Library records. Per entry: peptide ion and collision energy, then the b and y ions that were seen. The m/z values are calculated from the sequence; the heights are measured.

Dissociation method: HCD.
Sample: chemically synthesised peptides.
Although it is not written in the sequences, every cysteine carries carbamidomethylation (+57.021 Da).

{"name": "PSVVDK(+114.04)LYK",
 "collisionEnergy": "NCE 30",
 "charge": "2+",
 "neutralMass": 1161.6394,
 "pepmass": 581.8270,
 "peaks": [[147.113,29,"y(1)"],[185.092,58,"b(2)"],[284.160,31,"b(3)"],[310.176,20,"y(2)"],[383.229,10,"b(4)"],[423.260,8,"y(3)"],[440.250,4,"y(6)++"],[498.256,12,"b(5)"],[665.398,29,"y(4)"],[740.394,7,"b(6)"],[780.425,52,"y(5)"],[853.478,12,"b(7)"],[879.493,86,"y(6)"],[978.562,73,"y(7)"],[1016.541,15,"b(8)"],[1065.594,100,"y(8)"]]}

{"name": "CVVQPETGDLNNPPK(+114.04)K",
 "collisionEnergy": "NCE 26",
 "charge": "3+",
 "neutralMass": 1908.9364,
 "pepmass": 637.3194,
 "peaks": [[147.113,11,"y(1)"],[260.106,47,"b(2)"],[292.182,21,"y(4)++"],[349.203,7,"y(5)++"],[359.175,26,"b(3)"],[486.303,19,"y(3)"],[487.233,62,"b(4)"],[583.356,100,"y(4)"],[697.399,28,"y(5)"],[712.362,91,"y(12)++"],[713.329,10,"b(6)"],[776.392,8,"y(13)++"],[811.442,21,"y(6)"],[814.376,6,"b(7)"],[825.926,19,"y(14)++"],[924.526,6,"y(7)"],[986.425,30,"b(9)"],[1099.509,15,"b(10)"],[1213.552,7,"b(11)"],[1423.718,8,"y(12)"]]}

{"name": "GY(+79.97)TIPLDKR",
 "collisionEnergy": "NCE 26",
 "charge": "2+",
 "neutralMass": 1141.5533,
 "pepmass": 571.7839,
 "peaks": [[175.119,3,"y(1)"],[301.058,10,"b(2)"],[303.214,23,"y(2)"],[314.692,3,"y(5)++"],[402.106,46,"b(3)"],[418.241,3,"y(3)"],[421.758,4,"y(7)++"],[515.190,12,"b(4)"],[531.325,3,"y(4)"],[543.273,2,"y(8)++"],[628.378,100,"y(5)"],[741.462,7,"y(6)"],[840.354,4,"b(7)"],[842.509,6,"y(7)"]]}

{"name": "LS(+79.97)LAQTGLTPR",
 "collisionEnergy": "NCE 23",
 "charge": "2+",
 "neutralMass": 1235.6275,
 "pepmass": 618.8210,
 "peaks": [[175.119,3,"y(1)"],[272.172,61,"y(2)"],[281.090,17,"b(2)"],[373.219,66,"y(3)"],[386.719,5,"y(7)++"],[394.174,9,"b(3)"],[422.238,5,"y(8)++"],[465.211,19,"b(4)"],[478.780,5,"y(9)++"],[486.303,11,"y(4)"],[543.325,70,"y(5)"],[562.279,4,"y(10)++"],[593.269,11,"b(5)"],[644.373,100,"y(6)"],[694.317,6,"b(6)"],[751.339,2,"b(7)"],[772.431,76,"y(7)"],[843.468,52,"y(8)"],[864.423,5,"b(8)"],[956.552,23,"y(9)"],[965.470,6,"b(9)"],[1123.551,7,"y(10)"]]}

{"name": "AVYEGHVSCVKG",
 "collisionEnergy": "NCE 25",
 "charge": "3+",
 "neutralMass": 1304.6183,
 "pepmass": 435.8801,
 "peaks": [[171.113,11,"b(2)"],[204.134,6,"y(2)"],[393.700,3,"y(7)++"],[422.203,13,"b(8)++"],[463.233,1,"y(4)"],[486.732,11,"y(9)++"],[550.265,8,"y(5)"],[568.264,100,"y(10)++"],[617.798,7,"y(11)++"],[649.334,5,"y(6)"],[786.393,1,"y(7)"],[843.414,7,"y(8)"],[972.457,1,"y(9)"]]}

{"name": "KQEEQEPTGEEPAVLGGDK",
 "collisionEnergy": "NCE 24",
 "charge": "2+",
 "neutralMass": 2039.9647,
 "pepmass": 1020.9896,
 "peaks": [[147.113,6,"y(1)"],[257.161,7,"b(2)"],[262.140,4,"y(2)"],[319.161,10,"y(3)"],[376.183,49,"y(4)"],[386.203,14,"b(3)"],[489.267,48,"y(5)"],[515.246,23,"b(4)"],[588.335,15,"y(6)"],[643.305,18,"b(5)"],[659.372,4,"y(7)"],[727.326,6,"b(13)++"],[756.425,59,"y(8)"],[772.347,80,"b(6)"],[833.402,6,"b(15)++"],[885.468,17,"y(9)"],[892.913,4,"y(17)++"],[947.937,15,"b(18)++"],[956.942,26,"y(18)++"],[970.448,8,"b(8)"],[1014.510,8,"y(10)"],[1027.469,4,"b(9)"],[1071.532,13,"y(11)"],[1156.512,15,"b(10)"],[1172.579,3,"y(12)"],[1269.632,100,"y(13)"],[1285.554,43,"b(11)"],[1398.675,17,"y(14)"],[1453.644,9,"b(13)"],[1526.733,9,"y(15)"],[1552.713,22,"b(14)"],[1655.776,7,"y(16)"],[1665.797,18,"b(15)"],[1722.818,4,"b(16)"],[1779.840,3,"b(17)"],[1784.818,11,"y(17)"]]}

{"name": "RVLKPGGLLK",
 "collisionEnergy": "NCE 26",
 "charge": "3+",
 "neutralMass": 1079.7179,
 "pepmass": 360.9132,
 "peaks": [[147.113,27,"y(1)"],[256.177,16,"b(2)"],[260.197,9,"y(2)"],[292.692,100,"y(6)++"],[297.708,17,"b(5)++"],[326.219,2,"b(6)++"],[354.729,5,"b(7)++"],[369.261,62,"b(3)"],[411.271,44,"b(8)++"],[430.302,6,"y(4)"],[467.813,21,"b(9)++"],[487.324,38,"y(5)"],[497.356,84,"b(4)"],[584.377,66,"y(6)"],[708.452,2,"b(7)"],[821.536,7,"b(8)"]]}

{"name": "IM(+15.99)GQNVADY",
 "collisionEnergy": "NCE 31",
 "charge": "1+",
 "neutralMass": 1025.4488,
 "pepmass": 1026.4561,
 "peaks": [[182.081,7,"y(1)"],[261.127,100,"b(2)"],[297.108,8,"y(2)"],[318.148,26,"b(3)"],[368.145,8,"y(3)"],[446.207,59,"b(4)"],[560.250,69,"b(5)"],[581.257,6,"y(5)"],[659.318,69,"b(6)"],[730.355,24,"b(7)"],[766.337,5,"y(7)"],[845.382,58,"b(8)"]]}

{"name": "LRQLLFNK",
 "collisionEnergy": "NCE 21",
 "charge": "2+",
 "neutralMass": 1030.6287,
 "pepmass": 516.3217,
 "peaks": [[147.113,53,"y(1)"],[261.156,68,"y(2)"],[270.192,10,"b(2)"],[386.247,3,"b(6)++"],[408.224,52,"y(3)"],[443.269,10,"b(7)++"],[511.335,33,"b(4)"],[521.308,19,"y(4)"],[624.419,100,"b(5)"],[762.451,10,"y(6)"],[771.488,96,"b(6)"],[885.531,68,"b(7)"]]}

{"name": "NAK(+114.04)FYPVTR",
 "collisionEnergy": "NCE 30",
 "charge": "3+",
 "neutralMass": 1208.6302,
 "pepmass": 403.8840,
 "peaks": [[175.119,28,"y(1)"],[186.087,9,"b(2)"],[236.648,25,"y(4)++"],[276.167,14,"y(2)"],[375.235,26,"y(3)"],[428.225,7,"b(3)"],[472.288,100,"y(4)"],[512.782,5,"y(7)++"],[518.267,2,"b(8)++"],[575.294,7,"b(4)"],[635.351,7,"y(5)"],[738.357,3,"b(5)"],[782.420,5,"y(6)"]]}

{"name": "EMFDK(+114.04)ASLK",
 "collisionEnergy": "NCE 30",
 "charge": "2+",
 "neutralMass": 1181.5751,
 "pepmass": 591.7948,
 "peaks": [[147.113,30,"y(1)"],[260.197,12,"y(2)"],[261.090,24,"b(2)"],[330.706,1,"y(5)++"],[347.229,30,"y(3)"],[388.219,5,"y(6)++"],[418.266,37,"y(4)"],[461.753,42,"y(7)++"],[527.273,9,"y(8)++"],[660.404,36,"y(5)"],[775.431,62,"y(6)"],[922.499,100,"y(7)"],[1053.540,4,"y(8)"]]}

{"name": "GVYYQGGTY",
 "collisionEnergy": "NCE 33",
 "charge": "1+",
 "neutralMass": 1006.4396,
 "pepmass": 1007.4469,
 "peaks": [[157.097,6,"b(2)"],[182.081,7,"y(1)"],[283.129,8,"y(2)"],[320.160,100,"b(3)"],[483.224,16,"b(4)"],[525.230,10,"y(5)"],[611.282,3,"b(5)"],[668.304,3,"b(6)"],[688.294,3,"y(6)"]]}